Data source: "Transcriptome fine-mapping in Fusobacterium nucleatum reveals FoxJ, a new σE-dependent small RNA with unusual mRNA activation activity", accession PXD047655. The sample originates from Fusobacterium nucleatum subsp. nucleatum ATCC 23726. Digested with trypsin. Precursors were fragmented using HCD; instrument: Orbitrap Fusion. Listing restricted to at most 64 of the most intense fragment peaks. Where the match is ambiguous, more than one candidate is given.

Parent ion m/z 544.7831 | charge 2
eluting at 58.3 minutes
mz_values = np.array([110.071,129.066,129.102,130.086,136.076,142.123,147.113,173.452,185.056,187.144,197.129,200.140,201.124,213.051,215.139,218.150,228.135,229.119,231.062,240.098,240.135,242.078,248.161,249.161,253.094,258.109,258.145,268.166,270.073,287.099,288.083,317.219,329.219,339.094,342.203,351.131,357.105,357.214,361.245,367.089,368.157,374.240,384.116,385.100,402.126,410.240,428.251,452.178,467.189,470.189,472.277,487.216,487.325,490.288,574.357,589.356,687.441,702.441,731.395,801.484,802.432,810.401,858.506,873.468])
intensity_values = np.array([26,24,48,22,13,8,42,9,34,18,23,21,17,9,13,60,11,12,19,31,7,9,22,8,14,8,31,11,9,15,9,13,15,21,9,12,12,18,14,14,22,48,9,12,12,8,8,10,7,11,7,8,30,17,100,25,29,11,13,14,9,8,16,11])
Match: DN(deam)GNISLGVAK [high, 98%]
Calculated monoisotopic mass: 1087.5510 Da
Error: +0.6 ppm
Intensity explained: 54%
Source protein: Lysine 5,6-aminomutase alpha subunit (FN1863, Q8RHX7)
Order taken from the database: D1-N2
Peak identities: 129.102 = y1-H2O, 130.086 = y1-NH3, 147.113 = y1, 200.140 = y2-H2O, 201.124 = y2-NH3, 213.051 = b2-H2O, 218.150 = y2, 228.135 = NI internal, 231.062 = b2, 240.135 = SLG-H2O internal, 258.145 = SLG internal, 270.073 = b3-H2O, 287.099 = N(deam)GN internal, 288.083 = b3, 317.219 = y3, 357.214 = y4-NH3, 374.240 = y4, 384.116 = b4-H2O, 385.100 = b4-NH3, 402.126 = b4, 428.251 = NISL internal, 487.325 = y5, 574.357 = y6, 687.441 = y7, 801.484 = y8, 858.506 = y9